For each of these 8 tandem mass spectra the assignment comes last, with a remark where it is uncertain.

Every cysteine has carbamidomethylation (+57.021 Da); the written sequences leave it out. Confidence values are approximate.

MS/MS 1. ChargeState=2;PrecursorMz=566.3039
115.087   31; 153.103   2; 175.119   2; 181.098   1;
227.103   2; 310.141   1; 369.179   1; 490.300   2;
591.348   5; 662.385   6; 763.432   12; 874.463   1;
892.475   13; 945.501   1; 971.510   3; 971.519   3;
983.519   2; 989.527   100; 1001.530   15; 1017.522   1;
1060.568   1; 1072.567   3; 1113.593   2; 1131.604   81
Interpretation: TPSLDSIAATR (60%)
Peak labels: y1 175.119, b2-H2O 181.098, precursor 1131.604

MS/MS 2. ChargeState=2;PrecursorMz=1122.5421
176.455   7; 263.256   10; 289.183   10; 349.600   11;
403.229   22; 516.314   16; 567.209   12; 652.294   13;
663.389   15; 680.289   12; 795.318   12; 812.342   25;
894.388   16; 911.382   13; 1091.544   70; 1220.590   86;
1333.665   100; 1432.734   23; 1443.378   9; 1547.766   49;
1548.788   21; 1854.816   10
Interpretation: APM[Oxidation]EFGYVGIDSILEQM[Oxidation]RR (60%)
Peak labels: b7 812.342, b8 911.382, y11 1333.665, y12 1432.734

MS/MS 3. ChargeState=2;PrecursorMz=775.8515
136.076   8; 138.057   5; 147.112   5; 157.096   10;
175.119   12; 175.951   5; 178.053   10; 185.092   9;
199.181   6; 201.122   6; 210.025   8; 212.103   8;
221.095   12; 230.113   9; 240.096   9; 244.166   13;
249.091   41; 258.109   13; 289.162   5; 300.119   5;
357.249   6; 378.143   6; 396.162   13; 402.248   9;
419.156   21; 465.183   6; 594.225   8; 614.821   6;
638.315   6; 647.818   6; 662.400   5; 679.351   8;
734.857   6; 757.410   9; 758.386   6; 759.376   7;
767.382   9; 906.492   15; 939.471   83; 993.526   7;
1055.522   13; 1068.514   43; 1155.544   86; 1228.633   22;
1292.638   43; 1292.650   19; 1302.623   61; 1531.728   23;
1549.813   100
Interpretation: M[Oxidation]TFSEYPYNNLR (99%)
Matched intensity: 48% | Backbone bonds with an ion: 7 of 11 | From protein: Cyclin-dependent kinase 11B (Cdk11b, P24788)
Peak labels: immonium Y 136.076, y1 175.119, b2-CH4SO 185.092, a2 221.095, b2 249.091, b3-H2O 378.143, b3 396.162, y3 402.248, b4-H2O 465.183, b5-H2O 594.225, y5 679.351, y6-NH3 759.376, y7 939.471, y8 1068.514, y9 1155.544, y10 1302.623

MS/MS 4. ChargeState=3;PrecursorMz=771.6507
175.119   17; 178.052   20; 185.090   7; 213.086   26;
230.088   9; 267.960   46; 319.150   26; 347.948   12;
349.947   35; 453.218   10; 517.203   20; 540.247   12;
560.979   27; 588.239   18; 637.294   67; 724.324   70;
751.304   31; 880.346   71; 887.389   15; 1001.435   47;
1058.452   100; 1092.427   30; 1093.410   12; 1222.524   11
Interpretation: SYHEAYEPDYGGGYSPSYDR (99%)
Matched intensity: 75% | Backbone bonds with an ion: 12 of 19 | From protein: Tight junction protein 2 (Tjp2, Q9Z0U1)
Peak labels: y1 175.119, internal PD 213.086, y5²⁺ 319.150, b4 517.203, y4 540.247, b5 588.239, y5 637.294, y6 724.324, b6 751.304, b7 880.346, y7 887.389, y9 1001.435, y10 1058.452, b9 1092.427

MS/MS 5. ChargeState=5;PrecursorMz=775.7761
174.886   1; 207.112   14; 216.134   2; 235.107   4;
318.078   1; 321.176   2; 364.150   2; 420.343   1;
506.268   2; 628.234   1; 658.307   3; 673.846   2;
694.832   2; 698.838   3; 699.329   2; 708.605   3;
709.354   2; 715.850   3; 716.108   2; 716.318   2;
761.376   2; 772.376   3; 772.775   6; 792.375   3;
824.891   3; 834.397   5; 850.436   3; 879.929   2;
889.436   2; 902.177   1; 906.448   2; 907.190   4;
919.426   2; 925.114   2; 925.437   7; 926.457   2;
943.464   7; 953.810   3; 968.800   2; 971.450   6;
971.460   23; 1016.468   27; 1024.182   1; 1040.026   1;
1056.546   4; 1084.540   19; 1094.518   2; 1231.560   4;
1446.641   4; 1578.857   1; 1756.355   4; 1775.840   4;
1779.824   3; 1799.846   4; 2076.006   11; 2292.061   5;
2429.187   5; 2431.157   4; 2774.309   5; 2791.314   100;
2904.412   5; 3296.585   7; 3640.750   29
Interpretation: SFESKPSAHLPAGHHSEPAKPVHSQSQPNFSSYSSK (90%)
Matched intensity: 80% | Backbone bonds with an ion: 16 of 35 | From protein: Tight junction protein 1 (Tjp1, P39447)
Peak labels: a2 207.112, y2-H2O 216.134, b2 235.107, y3 321.176, b3 364.150, internal PSAHL 506.268, y6 658.307, precursor-NH3⁵⁺ 772.376, b15²⁺ 792.375, b8 834.397, y8 919.426, a9 943.464, b27³⁺ 953.810, y27³⁺ 968.800, b9 971.460, y9 1016.468, b29³⁺ 1024.182, a10 1056.546, b10 1084.540, y20-NH3²⁺ 1094.518, y11 1231.560, y13 1446.641, y33²⁺ 1756.355, y16 1779.824, b17 1799.846, y19 2076.006, y21 2292.061, b23 2429.187, y26-NH3 2774.309, y26 2791.314, y27 2904.412, y31 3296.585, y34 3640.750

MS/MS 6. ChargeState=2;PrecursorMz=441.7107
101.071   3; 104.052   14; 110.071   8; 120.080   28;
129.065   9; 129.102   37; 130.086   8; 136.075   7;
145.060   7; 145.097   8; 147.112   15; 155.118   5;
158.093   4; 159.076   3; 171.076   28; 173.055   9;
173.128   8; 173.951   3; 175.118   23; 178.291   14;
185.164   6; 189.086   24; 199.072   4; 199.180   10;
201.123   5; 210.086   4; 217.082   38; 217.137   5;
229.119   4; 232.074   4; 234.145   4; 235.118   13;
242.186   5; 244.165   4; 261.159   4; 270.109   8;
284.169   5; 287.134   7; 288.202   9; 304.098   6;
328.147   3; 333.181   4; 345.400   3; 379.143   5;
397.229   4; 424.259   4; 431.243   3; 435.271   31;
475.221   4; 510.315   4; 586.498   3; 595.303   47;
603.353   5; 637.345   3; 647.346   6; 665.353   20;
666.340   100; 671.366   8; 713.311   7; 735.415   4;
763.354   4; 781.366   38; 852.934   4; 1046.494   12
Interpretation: TDACFIR (99%)
Matched intensity: 50% | Backbone bonds with an ion: 6 of 6 | From protein: 26S proteasome regulatory subunit 7 (Psmc2, P46471)
Peak labels: immonium F 120.080, y1-NH3 158.093, y1 175.118, a2 189.086, b2-H2O 199.072, b2 217.082, internal AC 232.074, internal FI 261.159, b3-H2O 270.109, y2 288.202, internal ACF 379.143, y3 435.271, y4 595.303, y5 666.340, y6-H2O 763.354, y6 781.366

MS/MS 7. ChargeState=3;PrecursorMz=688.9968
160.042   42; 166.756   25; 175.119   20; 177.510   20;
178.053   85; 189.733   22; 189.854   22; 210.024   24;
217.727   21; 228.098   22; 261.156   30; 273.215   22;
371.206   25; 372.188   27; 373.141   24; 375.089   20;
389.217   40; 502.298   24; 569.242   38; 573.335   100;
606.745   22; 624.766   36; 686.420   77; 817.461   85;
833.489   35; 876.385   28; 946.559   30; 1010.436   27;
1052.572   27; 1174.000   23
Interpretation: GPM[Oxidation]SMKEVDEQMLAIQNK (50%); GPMSM[Oxidation]KEVDEQMLAIQNK (40%)
From protein: Tubulin beta-6 chain (Tubb6, Q922F4)
Peak labels, taking the likeliest candidate: y2 261.156, y3-H2O 371.206, y3-NH3 372.188, y3 389.217, y4 502.298, y5 573.335, b11²⁺ 624.766, y6 686.420, y7 817.461

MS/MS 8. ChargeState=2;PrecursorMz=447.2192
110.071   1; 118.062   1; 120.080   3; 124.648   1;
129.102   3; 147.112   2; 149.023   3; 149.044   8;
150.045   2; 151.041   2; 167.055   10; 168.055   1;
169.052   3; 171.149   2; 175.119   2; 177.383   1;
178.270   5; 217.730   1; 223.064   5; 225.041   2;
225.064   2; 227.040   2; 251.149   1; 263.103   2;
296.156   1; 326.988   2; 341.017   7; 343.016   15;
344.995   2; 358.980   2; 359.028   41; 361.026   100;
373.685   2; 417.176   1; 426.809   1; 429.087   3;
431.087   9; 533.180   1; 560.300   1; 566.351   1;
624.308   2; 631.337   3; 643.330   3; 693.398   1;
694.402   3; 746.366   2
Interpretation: FDACKPR (90%)
Matched intensity: 5% | Backbone bonds with an ion: 4 of 6
Peak labels: immonium F 120.080, y1 175.119, b2 263.103, y6²⁺ 373.685, y4 560.300, y5 631.337, y6 746.366

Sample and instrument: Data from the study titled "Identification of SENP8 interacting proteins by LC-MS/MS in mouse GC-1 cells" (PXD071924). The material is from Mus musculus. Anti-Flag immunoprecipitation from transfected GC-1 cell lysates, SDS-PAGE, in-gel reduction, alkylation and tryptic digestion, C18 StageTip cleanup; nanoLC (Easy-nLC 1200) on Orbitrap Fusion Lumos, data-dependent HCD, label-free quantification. The digestion used trypsin. Which instrument? Orbitrap Fusion Lumos. The peak lists were processed by MaxQuant, which moves fragments of known charge to their 1+ m/z.